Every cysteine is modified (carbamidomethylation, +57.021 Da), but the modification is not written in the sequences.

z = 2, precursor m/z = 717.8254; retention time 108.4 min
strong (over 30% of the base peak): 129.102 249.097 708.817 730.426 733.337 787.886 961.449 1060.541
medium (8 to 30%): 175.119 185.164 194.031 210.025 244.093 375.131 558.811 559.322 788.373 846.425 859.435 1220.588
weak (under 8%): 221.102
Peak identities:
y1+ +R	175.119
y7+	733.337
y8+ +L	846.425
y9+ +D	961.449
b2+ +QD	244.093
b3+ +M	375.131
parent-H2O++	708.817
Call: QDMVDLCNAAAAR
Reliability: firm
Close rivals: none
Modified residues: only the fixed ones
Intensity explained: 36%
Cleavages seen: 6 of 12
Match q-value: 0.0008
Source protein: SAM-dependent methyltransferase (PP_5469, A0A140FW18)
Organism: Pseudomonas putida

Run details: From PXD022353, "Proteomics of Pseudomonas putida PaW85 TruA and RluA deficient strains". The sample under study is from Pseudomonas putida KT2440. Sample conditions: strain: PaW85 (KT2440 isogenic); material: whole cells; genotype: wild type; medium: M9 glucose + casamino acids; time: mid-log phase. Proteins were subjected to digestion with trypsin. The data come from LTQ Orbitrap XL.